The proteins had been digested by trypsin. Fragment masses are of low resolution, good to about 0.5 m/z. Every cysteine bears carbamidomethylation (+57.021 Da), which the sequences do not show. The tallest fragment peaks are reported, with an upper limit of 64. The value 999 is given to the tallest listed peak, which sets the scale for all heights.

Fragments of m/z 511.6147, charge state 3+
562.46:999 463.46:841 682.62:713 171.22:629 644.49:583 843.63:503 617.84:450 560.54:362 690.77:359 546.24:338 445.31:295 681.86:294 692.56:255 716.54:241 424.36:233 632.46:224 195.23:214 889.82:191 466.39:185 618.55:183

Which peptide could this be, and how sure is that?
AVKDTEAQKVSTQK
Est. probability: 99%

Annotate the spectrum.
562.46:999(y5) 463.46:841(y4) 682.62:713(none) 171.22:629(b2) 644.49:583(b6) 843.63:503(b8) 617.84:450(y11++) 560.54:362(y10++) 690.77:359(y6) 546.24:338(none) 445.31:295(y8++) 681.86:294(y12++) 692.56:255(none) 716.54:241(none) 424.36:233(none) 632.46:224(none) 195.23:214(none) 889.82:191(y8) 466.39:185(none) 618.55:183(none)

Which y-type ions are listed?
y4, y5, y6, y8, y10, y11 and y12.

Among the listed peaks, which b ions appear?
b2, b6 and b8.

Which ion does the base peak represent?
The signal at m/z 562.46 is annotated y5: the last 5 residues (VSTQK), charge 1+.